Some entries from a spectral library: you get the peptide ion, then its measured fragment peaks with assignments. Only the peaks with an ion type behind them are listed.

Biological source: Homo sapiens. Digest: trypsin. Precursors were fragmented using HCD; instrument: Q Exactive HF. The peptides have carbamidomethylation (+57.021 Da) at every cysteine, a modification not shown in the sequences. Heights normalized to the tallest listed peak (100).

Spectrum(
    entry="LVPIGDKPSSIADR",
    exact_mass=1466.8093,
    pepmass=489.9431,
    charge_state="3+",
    peakList={175.119: (35, "y1+"), 185.165: (59, "a2+"), 213.160: (15, "b2+"), 361.183: (10, "y3+"), 383.193: (11, "internal-PIGD"), 419.225: (21, "y12+++"), 437.243: (12, "y8++"), 523.267: (39, "y10++"), 561.299: (10, "y5+"), 579.809: (40, "y11++"), 628.336: (19, "y12++"), 648.332: (19, "y6+"), 745.384: (100, "y7+"), 873.482: (16, "y8+"), 1045.524: (19, "y10+")}
)
Match probability: 0.99

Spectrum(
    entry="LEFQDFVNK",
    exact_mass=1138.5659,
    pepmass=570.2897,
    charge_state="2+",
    peakList={120.081: (100, "Imm-F"), 129.102: (28, "y1-H2O+"), 147.113: (12, "y1+"), 215.139: (65, "a2+"), 243.133: (39, "b2+"), 261.155: (28, "y2+"), 391.162: (22, "internal-FQD"), 507.292: (13, "y4+"), 622.317: (16, "y5+"), 733.353: (11, "y6-NH3+"), 750.377: (12, "y6+"), 897.445: (31, "y7+"), 1026.492: (9, "y8+")}
)
Match probability: 0.99